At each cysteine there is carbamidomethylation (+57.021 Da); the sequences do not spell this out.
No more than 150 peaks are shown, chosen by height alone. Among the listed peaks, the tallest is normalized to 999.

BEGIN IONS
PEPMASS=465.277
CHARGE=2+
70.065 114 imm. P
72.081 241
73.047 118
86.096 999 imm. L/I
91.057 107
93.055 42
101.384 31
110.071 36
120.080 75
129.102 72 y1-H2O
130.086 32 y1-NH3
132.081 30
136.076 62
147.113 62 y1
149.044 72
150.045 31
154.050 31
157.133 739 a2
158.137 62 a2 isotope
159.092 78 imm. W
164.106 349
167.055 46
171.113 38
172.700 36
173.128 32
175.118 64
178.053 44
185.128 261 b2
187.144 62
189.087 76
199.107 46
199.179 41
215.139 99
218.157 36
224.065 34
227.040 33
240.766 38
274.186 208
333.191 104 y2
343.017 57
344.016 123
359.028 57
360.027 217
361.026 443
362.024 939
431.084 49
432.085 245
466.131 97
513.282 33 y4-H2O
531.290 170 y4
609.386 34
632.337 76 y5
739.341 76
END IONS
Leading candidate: ALLTPTWK
How sure: favoured, 80%
Neutral mass: 928.539 Da

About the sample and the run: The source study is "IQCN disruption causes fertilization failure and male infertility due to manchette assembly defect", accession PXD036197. organism=Mus musculus. Conditions of this sample: strain: C57BL/6J; material: testis; time: 8 weeks of age; extract: calmodulin immunoprecipitation eluate. Digestion protease: trypsin. Measurements were performed with Q Exactive HF as the instrument. Charge deconvolution was applied to those fragments whose charge was readable.